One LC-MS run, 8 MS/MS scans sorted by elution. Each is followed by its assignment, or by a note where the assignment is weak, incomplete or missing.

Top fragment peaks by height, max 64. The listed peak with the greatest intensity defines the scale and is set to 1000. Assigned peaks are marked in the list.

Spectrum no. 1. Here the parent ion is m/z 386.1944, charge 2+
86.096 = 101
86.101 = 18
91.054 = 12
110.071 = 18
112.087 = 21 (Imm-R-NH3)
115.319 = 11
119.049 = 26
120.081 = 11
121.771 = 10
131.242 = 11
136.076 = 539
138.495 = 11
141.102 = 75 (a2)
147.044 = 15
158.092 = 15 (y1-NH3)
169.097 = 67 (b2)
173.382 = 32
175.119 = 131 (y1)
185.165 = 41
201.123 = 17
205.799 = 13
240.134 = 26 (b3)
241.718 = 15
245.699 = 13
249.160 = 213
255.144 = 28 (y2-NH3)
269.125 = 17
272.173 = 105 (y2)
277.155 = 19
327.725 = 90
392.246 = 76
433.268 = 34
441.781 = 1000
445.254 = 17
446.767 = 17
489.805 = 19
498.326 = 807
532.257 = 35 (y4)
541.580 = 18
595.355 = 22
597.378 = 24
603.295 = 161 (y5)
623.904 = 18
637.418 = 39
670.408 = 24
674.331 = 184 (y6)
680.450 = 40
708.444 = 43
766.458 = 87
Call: PAAMEPR [0.98]
Monoisotopic mass: 770.3745 Da | Intensity explained: 19% | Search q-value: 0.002 | Protein's organism: Ferrimicrobium acidiphilum | Termini: one end was not made by the enzyme

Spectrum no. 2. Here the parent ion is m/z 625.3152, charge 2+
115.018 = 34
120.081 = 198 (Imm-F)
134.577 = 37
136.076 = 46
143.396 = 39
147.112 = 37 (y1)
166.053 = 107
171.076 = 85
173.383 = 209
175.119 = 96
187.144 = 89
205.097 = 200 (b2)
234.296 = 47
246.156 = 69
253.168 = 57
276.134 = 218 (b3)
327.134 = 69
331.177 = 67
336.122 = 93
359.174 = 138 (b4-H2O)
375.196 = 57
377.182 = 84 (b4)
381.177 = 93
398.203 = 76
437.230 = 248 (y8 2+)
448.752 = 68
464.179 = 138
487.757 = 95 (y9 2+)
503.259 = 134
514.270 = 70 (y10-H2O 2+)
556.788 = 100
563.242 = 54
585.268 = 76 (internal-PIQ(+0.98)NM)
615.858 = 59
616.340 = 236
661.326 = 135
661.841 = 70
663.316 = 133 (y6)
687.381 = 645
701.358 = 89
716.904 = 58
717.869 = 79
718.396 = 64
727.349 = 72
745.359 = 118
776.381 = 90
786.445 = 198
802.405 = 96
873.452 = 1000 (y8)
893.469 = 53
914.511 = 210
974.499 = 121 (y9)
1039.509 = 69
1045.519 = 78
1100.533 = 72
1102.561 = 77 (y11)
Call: FGATPIQ(+0.98)NMAAK [0.60]; else FGATPIQN(+0.98)MAAK [0.35]
Same sequence; the site is what is uncertain.
Protein's organism: Ferrimicrobium acidiphilum

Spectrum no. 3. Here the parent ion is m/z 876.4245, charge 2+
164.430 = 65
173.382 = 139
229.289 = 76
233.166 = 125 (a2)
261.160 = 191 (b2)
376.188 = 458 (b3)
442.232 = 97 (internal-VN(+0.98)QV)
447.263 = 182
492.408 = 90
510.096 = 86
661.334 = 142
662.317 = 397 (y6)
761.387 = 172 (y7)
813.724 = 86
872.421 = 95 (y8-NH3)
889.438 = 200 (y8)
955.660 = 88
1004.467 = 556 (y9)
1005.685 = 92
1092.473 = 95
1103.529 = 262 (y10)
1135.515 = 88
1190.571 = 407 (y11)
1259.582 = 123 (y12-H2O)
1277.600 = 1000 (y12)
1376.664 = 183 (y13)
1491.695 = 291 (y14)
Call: IFDVSSVN(+0.98)QVGSDQ(+0.98)VR [0.98]
Monoisotopic mass: 1750.8374 Da | Intensity explained: 79% | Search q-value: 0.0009 | Protein's organism: Ferrimicrobium acidiphilum

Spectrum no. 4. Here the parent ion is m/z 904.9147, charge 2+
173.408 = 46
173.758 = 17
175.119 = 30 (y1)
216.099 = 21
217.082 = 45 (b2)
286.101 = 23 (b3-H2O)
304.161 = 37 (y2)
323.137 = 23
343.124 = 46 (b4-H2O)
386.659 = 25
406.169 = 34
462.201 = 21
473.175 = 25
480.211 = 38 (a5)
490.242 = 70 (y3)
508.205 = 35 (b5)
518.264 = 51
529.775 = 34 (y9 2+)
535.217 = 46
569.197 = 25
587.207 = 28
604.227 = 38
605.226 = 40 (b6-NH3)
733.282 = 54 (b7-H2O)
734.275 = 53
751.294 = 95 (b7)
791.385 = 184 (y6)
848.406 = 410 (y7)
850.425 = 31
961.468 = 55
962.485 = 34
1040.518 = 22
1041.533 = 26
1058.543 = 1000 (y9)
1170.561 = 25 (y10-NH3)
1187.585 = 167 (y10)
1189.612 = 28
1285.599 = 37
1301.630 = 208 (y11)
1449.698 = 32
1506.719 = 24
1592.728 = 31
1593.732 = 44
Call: SQ(+0.98)SGFNEPIGPGFWER [0.90]
Monoisotopic mass: 1807.8166 Da | Intensity explained: 76% | Protein's organism: Ferrimicrobium acidiphilum

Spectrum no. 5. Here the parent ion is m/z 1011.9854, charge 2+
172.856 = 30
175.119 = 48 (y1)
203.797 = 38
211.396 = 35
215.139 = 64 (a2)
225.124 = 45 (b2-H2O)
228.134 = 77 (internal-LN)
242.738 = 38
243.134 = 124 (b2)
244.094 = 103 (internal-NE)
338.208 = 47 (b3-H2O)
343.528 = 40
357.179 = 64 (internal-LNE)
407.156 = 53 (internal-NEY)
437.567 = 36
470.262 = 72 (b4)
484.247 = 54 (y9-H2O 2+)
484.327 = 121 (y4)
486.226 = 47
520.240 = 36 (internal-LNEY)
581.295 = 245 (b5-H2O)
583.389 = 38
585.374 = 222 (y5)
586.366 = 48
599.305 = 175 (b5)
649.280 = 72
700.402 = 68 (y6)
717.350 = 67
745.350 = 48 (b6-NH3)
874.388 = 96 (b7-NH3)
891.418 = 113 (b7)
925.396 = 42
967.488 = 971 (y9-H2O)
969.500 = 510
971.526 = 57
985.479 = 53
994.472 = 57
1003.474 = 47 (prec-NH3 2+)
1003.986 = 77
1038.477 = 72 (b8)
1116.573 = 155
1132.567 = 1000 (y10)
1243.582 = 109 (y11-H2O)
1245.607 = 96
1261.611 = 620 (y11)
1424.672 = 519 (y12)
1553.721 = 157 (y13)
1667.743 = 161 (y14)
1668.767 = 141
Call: ELLNEYEFP(+15.99)GDDTPIVR [0.35]

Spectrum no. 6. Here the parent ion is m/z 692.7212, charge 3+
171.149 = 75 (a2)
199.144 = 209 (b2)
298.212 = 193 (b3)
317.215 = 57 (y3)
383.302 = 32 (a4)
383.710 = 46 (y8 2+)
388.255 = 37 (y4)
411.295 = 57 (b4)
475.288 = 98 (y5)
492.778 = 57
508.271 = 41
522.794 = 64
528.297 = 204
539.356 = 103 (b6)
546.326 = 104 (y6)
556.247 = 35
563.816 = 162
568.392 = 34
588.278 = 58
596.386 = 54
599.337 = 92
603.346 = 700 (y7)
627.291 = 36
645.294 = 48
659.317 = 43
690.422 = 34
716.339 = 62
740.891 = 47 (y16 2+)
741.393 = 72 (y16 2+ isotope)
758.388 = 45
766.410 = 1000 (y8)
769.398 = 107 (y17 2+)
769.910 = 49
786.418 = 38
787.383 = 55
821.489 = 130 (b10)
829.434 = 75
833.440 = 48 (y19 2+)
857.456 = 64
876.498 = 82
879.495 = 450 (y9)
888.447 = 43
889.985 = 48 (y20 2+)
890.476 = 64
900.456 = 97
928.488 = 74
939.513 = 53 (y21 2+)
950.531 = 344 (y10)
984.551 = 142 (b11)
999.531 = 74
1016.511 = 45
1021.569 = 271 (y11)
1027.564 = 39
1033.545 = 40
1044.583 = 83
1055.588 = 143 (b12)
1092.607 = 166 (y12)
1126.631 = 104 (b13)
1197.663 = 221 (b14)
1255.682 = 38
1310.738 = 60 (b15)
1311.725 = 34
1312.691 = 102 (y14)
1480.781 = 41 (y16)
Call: VVVLGAGPAGYAAALYGASAGLK [0.99]
Monoisotopic mass: 2075.1415 Da | Intensity explained: 72% | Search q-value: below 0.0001 | Protein's organism: Ferrimicrobium acidiphilum | Termini: one end was not made by the enzyme

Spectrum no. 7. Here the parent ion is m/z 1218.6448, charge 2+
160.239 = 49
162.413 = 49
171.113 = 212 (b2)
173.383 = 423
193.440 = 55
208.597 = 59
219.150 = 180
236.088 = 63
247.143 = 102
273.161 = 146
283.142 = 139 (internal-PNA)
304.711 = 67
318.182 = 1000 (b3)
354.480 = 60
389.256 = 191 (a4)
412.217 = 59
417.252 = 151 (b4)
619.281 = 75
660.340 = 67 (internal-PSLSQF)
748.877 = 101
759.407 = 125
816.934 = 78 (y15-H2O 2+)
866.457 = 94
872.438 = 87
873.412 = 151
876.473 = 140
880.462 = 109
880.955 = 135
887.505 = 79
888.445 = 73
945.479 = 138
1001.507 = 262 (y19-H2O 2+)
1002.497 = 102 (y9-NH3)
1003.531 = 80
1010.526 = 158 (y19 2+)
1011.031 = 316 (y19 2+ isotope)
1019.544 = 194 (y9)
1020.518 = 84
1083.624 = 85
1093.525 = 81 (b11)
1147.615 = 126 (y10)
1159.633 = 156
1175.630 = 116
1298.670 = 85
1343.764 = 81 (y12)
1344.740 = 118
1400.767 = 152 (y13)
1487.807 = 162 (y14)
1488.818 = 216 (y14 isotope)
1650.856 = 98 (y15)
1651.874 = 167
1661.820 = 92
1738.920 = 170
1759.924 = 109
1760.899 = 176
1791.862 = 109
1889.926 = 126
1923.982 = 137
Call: AVFVPNASYSGPVKPSLSQFVEL [0.90]
Monoisotopic mass: 2435.2737 Da | Intensity explained: 46% | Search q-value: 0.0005 | Protein's organism: Ferrimicrobium acidiphilum | Termini: one end was not made by the enzyme

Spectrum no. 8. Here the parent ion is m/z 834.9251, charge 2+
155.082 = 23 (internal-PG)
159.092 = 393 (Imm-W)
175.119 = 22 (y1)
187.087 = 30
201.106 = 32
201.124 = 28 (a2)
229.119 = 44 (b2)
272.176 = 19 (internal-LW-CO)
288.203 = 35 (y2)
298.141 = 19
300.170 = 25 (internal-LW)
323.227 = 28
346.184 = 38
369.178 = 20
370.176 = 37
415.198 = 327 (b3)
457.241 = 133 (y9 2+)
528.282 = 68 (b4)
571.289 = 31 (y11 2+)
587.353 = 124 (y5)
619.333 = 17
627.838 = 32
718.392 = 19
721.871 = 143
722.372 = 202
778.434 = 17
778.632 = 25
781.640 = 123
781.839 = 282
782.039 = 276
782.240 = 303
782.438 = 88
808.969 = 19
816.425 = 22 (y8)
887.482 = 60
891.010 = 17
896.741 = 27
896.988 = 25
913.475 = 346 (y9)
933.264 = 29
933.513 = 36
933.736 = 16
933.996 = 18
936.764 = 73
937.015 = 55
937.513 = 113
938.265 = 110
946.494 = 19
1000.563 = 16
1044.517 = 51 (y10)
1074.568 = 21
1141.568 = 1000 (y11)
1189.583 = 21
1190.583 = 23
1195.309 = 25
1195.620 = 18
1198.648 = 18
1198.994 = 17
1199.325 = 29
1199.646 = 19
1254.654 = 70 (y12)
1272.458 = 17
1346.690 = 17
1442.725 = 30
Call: DLWLPMPGGN(+0.98)GLELR [0.98]
Monoisotopic mass: 1667.8341 Da | Intensity explained: 51% | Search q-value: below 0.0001 | Protein's organism: Ferrimicrobium acidiphilum

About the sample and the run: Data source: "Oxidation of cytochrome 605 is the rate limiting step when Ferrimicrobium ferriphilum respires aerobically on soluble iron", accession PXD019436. Sampled organism(s): Ferrimicrobium acidiphilum DSM 19497. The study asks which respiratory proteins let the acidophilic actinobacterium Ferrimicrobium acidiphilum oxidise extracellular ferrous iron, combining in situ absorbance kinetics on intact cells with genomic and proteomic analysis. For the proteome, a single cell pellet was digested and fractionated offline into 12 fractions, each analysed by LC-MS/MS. Peptides were produced with trypsin as the protease. Tandem mass spectra were obtained on Orbitrap Fusion by means of HCD fragmentation.